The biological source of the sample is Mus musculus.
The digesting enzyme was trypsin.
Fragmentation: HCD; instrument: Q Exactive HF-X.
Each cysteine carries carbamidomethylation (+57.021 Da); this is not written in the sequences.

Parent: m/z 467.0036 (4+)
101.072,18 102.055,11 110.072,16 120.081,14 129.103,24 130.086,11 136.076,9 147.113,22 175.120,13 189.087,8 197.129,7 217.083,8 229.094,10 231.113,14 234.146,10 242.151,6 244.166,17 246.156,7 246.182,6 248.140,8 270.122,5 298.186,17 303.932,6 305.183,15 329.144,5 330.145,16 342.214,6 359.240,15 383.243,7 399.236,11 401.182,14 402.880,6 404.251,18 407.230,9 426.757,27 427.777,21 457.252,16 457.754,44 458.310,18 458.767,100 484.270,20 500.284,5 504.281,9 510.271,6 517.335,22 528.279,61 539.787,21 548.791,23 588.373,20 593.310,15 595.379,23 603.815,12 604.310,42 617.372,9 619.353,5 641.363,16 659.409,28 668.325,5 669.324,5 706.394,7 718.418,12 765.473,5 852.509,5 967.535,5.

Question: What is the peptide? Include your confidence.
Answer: KAAAGELQEDSGLHVLAR, 99%

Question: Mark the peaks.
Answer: 101.072 imm Q, 102.055 imm E, 110.072 imm H, 175.120 y1, 246.156 y2, 298.186 y5++, 329.144 int AAGE, 342.214 b4, 359.240 y3, 383.243 y7++, 399.236 b5, 426.757 y8++, 458.310 y4, 484.270 y9++, 500.284 a6, 510.271 b6-H2O, 528.279 b6, 539.787 y10-H2O++, 548.791 y10++, 603.815 y11-H2O++, 604.310 y11-NH3++, 641.363 b7, 765.473 y7, 852.509 y8, 967.535 y9
Probable second peptide in the scan: QFAALVASK (2+), giving 147.113 y1, 234.146 y2, 305.183 y3, 404.251 y4, 517.335 y5, 588.373 y6, 659.409 y7